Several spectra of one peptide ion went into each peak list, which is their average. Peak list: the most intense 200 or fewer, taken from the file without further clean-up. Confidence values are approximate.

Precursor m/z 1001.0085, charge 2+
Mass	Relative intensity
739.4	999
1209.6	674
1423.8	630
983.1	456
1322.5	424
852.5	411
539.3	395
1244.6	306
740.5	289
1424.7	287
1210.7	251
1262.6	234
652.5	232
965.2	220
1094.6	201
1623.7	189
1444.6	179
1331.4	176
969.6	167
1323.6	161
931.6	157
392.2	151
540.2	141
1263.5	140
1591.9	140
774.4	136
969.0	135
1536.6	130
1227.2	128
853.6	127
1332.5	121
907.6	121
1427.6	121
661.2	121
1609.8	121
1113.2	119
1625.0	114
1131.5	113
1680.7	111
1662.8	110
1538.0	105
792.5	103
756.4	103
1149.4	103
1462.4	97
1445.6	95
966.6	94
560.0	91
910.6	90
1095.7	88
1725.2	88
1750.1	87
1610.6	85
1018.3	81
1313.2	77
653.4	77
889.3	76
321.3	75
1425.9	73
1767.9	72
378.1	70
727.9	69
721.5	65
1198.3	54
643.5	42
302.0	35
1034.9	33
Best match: M[Oxidation]ETSLTLDELLSLFASSK
Match confidence: very high
Formula: C87H145N19O32S
Calculated monoisotopic mass: 2000.0024 Da
Cleavages seen: 12 of 17
Protein match: Translocation protein sec63 (sec63, Q9HGN7)
Protein positions: 238-255
Protein's organism: Schizosaccharomyces pombe
Order taken from the database: M1-T3, S4-L5, E9-L10, S17-K18
Ion assignments:
321.3 y3
378.1 b3
392.2 y4
539.3 y5
540.2 y5 isotope
652.5 y6
653.4 y6 isotope
661.2 b6-18
721.5 y7-18
739.4 y7
740.5 y7 isotope
774.4 b7-18
792.5 b7
852.5 y8
853.6 y8 isotope
889.3 b8-18
1094.6 y10
1095.7 y10 isotope
1131.5 b10-18
1149.4 b10
1209.6 y11
1210.7 y11 isotope
1244.6 b11-18
1262.6 b11
1263.5 b11 isotope
1322.5 y12
1323.6 y12 isotope
1423.8 y13
1424.7 y13 isotope
1609.8 b14
1662.8 b15-18
1680.7 b15
1767.9 b16

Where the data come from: Organism(s): Schizosaccharomyces pombe. Fragmentation technique: CID. The fragment scans are low resolution (about ±0.5 m/z).